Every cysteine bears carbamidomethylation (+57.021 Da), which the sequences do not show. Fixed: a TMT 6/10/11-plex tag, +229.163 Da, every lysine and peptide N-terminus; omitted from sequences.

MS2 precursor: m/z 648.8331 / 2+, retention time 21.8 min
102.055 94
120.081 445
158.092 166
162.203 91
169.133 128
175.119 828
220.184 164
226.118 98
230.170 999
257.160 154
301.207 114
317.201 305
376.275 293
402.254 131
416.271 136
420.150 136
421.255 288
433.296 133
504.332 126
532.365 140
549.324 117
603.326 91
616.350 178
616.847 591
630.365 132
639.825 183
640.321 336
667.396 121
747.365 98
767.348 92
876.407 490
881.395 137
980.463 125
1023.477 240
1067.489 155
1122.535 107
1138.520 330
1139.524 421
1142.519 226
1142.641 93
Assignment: SVNGCEFVR
Probability: 0.99
PTMs: only the fixed ones | Observed mass: 1295.652 Da | Peptide ends: one end was not made by the enzyme
Marked peaks: 175.119 (y1), 421.255 (y3), 767.348 (y6), 881.395 (y7), 980.463 (y8), 317.201 (b1), 416.271 (b2), 747.365 (b5), 876.407 (b6), 1023.477 (b7), 1122.535 (b8), 158.092 (y1-NH3), 257.160 (y2-NH3), 639.825 (precursor-H2O++), 640.321 (precursor-NH3++), 102.055 (imm. E), 120.081 (imm. F), 230.170 (tag ion)

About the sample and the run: This one is from Oceanidesulfovibrio marinus. Experimental condition: run type: fraction series; strain: CS1; material: cells. Enzymatic digestion was performed using trypsin. Setup: Q Exactive Plus, HCD.